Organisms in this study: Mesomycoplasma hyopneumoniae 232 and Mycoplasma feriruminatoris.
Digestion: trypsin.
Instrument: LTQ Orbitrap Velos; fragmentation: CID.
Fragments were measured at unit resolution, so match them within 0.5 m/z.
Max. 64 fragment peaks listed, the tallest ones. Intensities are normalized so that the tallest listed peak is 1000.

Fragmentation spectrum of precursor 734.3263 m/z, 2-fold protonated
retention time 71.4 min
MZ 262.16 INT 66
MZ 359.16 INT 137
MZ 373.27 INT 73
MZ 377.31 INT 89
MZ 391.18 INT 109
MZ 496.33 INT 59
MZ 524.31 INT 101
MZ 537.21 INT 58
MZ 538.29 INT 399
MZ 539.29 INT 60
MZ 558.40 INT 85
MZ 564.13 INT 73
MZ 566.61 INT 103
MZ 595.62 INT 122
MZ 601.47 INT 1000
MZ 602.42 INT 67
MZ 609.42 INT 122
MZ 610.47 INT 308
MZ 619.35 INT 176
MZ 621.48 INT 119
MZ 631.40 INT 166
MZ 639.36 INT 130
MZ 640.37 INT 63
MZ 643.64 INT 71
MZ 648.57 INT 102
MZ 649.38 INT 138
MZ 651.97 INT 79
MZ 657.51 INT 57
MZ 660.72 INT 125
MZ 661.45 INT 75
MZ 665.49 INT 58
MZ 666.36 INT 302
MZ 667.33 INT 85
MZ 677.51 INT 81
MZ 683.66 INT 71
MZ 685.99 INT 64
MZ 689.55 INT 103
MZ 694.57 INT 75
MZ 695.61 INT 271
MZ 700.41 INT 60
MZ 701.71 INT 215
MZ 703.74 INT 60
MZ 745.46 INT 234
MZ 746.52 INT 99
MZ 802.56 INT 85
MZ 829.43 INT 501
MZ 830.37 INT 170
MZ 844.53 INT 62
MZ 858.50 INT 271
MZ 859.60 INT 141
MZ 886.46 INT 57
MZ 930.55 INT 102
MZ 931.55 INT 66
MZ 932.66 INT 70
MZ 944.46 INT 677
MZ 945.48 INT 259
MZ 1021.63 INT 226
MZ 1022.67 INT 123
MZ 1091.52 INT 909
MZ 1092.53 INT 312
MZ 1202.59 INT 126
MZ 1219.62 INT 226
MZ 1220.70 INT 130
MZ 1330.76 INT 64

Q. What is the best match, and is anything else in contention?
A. FTQFDYQFEDK (0.99)

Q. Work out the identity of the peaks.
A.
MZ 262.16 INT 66 y2+
MZ 359.16 INT 137 b3-H2O+
MZ 373.27 INT 73 y3-H2O+
MZ 377.31 INT 89 b3+
MZ 391.18 INT 109 y3+
MZ 496.33 INT 59 a4+
MZ 524.31 INT 101 b4+
MZ 537.21 INT 58 ?
MZ 538.29 INT 399 y4+
MZ 539.29 INT 60 y4+ isotope
MZ 558.40 INT 85 ?
MZ 564.13 INT 73 ?
MZ 566.61 INT 103 ?
MZ 595.62 INT 122 ?
MZ 601.47 INT 1000 y9-H2O++
MZ 602.42 INT 67 ?
MZ 609.42 INT 122 ?
MZ 610.47 INT 308 y9++
MZ 619.35 INT 176 ?
MZ 621.48 INT 119 ?
MZ 631.40 INT 166 ?
MZ 639.36 INT 130 b5+
MZ 640.37 INT 63 b5+ isotope
MZ 643.64 INT 71 ?
MZ 648.57 INT 102 ?
MZ 649.38 INT 138 y5-NH3+
MZ 651.97 INT 79 y10-H2O++
MZ 657.51 INT 57 ?
MZ 660.72 INT 125 ?
MZ 661.45 INT 75 ?
MZ 665.49 INT 58 ?
MZ 666.36 INT 302 y5+
MZ 667.33 INT 85 y5+ isotope
MZ 677.51 INT 81 ?
MZ 683.66 INT 71 ?
MZ 685.99 INT 64 ?
MZ 689.55 INT 103 ?
MZ 694.57 INT 75 ?
MZ 695.61 INT 271 ?
MZ 700.41 INT 60 ?
MZ 701.71 INT 215 ?
MZ 703.74 INT 60 ?
MZ 745.46 INT 234 ?
MZ 746.52 INT 99 ?
MZ 802.56 INT 85 ?
MZ 829.43 INT 501 y6+
MZ 830.37 INT 170 y6+ isotope
MZ 844.53 INT 62 ?
MZ 858.50 INT 271 ?
MZ 859.60 INT 141 ?
MZ 886.46 INT 57 ?
MZ 930.55 INT 102 b7+
MZ 931.55 INT 66 b7+ isotope
MZ 932.66 INT 70 ?
MZ 944.46 INT 677 y7+
MZ 945.48 INT 259 y7+ isotope
MZ 1021.63 INT 226 ?
MZ 1022.67 INT 123 ?
MZ 1091.52 INT 909 y8+
MZ 1092.53 INT 312 y8+ isotope
MZ 1202.59 INT 126 y9-NH3+
MZ 1219.62 INT 226 y9+
MZ 1220.70 INT 130 y9+ isotope
MZ 1330.76 INT 64 ?

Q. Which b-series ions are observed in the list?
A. b3, b4, b5 and b7.

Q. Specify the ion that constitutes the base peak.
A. The ion at m/z 601.47 is y9-H2O++, corresponding to the last 9 residues (QFDYQFEDK), charge 2+ after loss of water.